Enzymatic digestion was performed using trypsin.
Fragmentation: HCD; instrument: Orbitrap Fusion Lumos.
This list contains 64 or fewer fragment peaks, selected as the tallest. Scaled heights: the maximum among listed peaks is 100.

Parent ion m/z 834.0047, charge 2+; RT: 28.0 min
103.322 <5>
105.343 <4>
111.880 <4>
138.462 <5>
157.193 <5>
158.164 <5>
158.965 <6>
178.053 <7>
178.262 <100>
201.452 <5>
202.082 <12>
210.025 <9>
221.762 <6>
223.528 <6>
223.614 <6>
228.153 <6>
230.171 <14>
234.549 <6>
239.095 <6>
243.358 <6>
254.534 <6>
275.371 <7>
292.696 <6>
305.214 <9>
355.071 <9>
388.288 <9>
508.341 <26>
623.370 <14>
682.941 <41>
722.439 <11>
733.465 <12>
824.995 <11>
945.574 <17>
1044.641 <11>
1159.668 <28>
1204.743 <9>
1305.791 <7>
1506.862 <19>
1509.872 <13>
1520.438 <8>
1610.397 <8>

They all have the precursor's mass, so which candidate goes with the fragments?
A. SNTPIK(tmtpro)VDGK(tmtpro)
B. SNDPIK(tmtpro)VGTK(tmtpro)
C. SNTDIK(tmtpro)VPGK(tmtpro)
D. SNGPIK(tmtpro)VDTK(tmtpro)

A
b and y ion matches: 9 for A, 2 for B, 5 for C and 2 for D.

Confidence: 0.99
Peak assignments: {"202.082": "b_2", "305.214": "tag ion", "508.341": "y_2", "623.370": "y_3", "682.941": "y_7²⁺", "722.439": "y_4", "733.465": "y_8²⁺", "824.995": "precursor-H2O²⁺", "945.574": "b_6", "1044.641": "b_7", "1159.668": "b_8"}